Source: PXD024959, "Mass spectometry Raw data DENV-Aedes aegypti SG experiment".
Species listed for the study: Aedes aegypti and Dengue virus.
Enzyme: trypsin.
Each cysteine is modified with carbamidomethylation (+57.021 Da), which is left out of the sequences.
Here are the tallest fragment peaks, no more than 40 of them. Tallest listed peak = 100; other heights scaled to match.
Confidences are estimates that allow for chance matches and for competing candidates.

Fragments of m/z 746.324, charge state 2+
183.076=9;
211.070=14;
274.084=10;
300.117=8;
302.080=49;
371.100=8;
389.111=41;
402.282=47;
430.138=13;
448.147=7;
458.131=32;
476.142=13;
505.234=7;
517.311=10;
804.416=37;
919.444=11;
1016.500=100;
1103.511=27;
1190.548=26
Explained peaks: 402.28 = y3 +VRK, 517.31 = y4 +D, 804.42 = y7 +SAE, 919.44 = y8 +D, 1016.50 = y9 +P, 1103.51 = y10 +S, 1190.55 = y11 +S, 302.08 = b2 +(+26.02)-CD, 389.11 = b3 +S, 476.14 = b4 +S, 371.10 = b3-18, 458.13 = b4-18, 274.08 = a2, 448.15 = a4, 300.12 = internal-SPD
ID: (+26.02)-CDSSPDSAEDVRK
Assignment confidence: 90%
Monoisotopic mass: 1490.6307 Da | Matched intensity: 91% | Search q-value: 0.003 | Protein match: Alpha-2-HS-glycoprotein (AHSG, P12763) | Position in protein: 132-144 | Species: Bos taurus